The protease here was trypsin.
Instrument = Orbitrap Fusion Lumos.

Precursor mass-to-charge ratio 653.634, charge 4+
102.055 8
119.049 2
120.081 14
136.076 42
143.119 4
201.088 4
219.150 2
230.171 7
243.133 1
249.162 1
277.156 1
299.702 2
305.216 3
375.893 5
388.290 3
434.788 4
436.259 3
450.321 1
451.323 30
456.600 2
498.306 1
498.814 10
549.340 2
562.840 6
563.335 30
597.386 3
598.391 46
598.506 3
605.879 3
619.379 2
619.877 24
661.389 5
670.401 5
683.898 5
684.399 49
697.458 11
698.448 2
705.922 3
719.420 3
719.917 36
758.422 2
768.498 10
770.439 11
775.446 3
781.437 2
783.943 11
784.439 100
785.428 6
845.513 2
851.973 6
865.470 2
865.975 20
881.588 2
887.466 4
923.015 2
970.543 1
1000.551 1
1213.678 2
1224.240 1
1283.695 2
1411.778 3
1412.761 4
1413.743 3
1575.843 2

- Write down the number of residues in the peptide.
  A total of 14 residues.

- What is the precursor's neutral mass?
  Take the m/z, subtract 1.00728, multiply what remains by 4, and you get 2610.507 Da.

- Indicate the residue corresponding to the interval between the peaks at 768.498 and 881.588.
  For a gap of 113.090, the match is leucine or isoleucine (L/I), with residue mass 113.084.

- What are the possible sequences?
  (tmtpro)-MK(tmtpro)QELEAEYLAVFK(tmtpro) (high, 99%)

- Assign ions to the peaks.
  102.055 immonium E; 120.081 immonium F; 136.076 immonium Y; 201.088 internal EA; 243.133 internal EL; 249.162 internal YL-CO; 277.156 internal YL; 299.702 y2++; 305.216 whole tag; 434.788 b2++; 436.259 b1+; 451.323 y1+; 498.814 b3++; 563.335 b4++; 598.391 y2+; 619.877 b5++; 684.399 b6++; 697.458 y3+; 719.917 b7++; 768.498 y4+; 784.439 b8++; 865.975 b9++; 881.588 y5+